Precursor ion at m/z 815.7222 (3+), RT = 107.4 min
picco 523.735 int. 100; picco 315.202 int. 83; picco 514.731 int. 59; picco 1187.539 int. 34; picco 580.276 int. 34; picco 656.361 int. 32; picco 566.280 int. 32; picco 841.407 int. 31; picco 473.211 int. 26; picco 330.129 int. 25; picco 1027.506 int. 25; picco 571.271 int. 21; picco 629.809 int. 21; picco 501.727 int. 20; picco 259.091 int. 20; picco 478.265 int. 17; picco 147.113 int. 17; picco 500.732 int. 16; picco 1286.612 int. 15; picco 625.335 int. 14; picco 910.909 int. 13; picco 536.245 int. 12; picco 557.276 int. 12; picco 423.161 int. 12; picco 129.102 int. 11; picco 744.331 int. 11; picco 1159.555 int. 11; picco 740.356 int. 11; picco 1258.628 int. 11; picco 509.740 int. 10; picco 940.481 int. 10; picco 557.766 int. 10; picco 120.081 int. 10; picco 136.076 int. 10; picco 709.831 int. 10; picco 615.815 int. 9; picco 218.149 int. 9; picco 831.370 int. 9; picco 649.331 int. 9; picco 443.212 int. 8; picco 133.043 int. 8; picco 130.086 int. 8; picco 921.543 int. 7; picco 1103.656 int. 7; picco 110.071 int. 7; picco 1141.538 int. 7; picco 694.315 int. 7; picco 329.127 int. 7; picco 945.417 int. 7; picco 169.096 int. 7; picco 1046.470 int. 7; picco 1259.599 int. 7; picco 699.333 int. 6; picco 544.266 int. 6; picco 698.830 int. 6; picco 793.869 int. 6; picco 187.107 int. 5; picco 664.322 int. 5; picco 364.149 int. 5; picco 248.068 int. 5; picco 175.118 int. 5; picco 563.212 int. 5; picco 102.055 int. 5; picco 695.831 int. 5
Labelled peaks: 147.113 y1, 218.149 y2, 315.202 y3, 478.265 y4, 625.335 y5, 740.356 y6, 841.407 y7, 940.481 y8, 1027.506 y9, 1187.539 y10, 1286.612 y11, 259.091 b2, 330.129 b3, 443.212 b4, 694.315 b6, 831.370 b7, 945.417 b8, 473.211 b8++, 1046.470 b9, 523.735 b9++, 1159.555 b10, 580.276 b10++, 1258.628 b11, 629.809 b11++, 709.831 b12++, 910.909 b16++, 129.102 y1-H2O, 130.086 y1-NH3, 514.731 b9-H2O++, 1141.538 b10-H2O, 571.271 b10-H2O++, 744.331 b13-H2O++, 793.869 b14-H2O++, 102.055 a1, 169.096 internal-PA, 187.107 internal-SV, 248.068 internal-C[Carbamidomethyl]S, 364.149 internal-TDF, 110.071 imm(H), 120.081 imm(F), 133.043 imm(C(cam)), 136.076 imm(Y)
Top candidate: [Formyl]-TEALNHHNTLVC[Carbamidomethyl]SVTDFYPAK
Probability correct: 0.75
Not ruled out: T[Formyl]EALNHHNTLVC[Carbamidomethyl]SVTDFYPAK [0.10]
The peaks do not settle the modification site.

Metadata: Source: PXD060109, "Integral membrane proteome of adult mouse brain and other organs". Sample origin: Mus musculus. The sample: genotype: wild type; material: spleen; extract: integral membrane fraction (carbonate-extracted); time: adult. Protease: trypsin.